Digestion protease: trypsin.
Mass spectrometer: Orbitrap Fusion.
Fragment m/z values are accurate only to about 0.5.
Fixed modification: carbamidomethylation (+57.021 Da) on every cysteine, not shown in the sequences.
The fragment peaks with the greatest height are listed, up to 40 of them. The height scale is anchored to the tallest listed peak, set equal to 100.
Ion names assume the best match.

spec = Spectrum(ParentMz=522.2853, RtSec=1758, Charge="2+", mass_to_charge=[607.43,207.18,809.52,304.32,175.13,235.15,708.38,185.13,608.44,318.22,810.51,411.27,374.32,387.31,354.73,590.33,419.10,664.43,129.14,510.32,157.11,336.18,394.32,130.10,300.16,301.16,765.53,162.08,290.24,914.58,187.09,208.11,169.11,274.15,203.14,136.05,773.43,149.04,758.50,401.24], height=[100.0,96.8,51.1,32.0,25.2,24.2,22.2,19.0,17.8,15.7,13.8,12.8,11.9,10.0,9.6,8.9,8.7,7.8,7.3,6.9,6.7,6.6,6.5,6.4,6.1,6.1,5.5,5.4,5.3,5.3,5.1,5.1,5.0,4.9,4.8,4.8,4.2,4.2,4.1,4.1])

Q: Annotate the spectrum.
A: {"y1 +R": 175.13, "y2 +V": 274.15, "y3 +H": 411.27, "y4 +V": 510.32, "y5 +P": 607.43, "y5++": 304.32, "y6 +T": 708.38, "y6++": 354.73, "y7 +T": 809.52, "b2 +SF": 235.15, "b3 +T": 336.18, "y1-H2O": 157.11, "y3-NH3": 394.32, "y5-NH3": 590.33, "b3-H2O": 318.22, "b4-H2O": 419.10, "a2": 207.18, "y5 isotope": 608.44, "y7 isotope": 810.51}

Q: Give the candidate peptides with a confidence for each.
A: SFTTPVHVR (almost certain, 99%)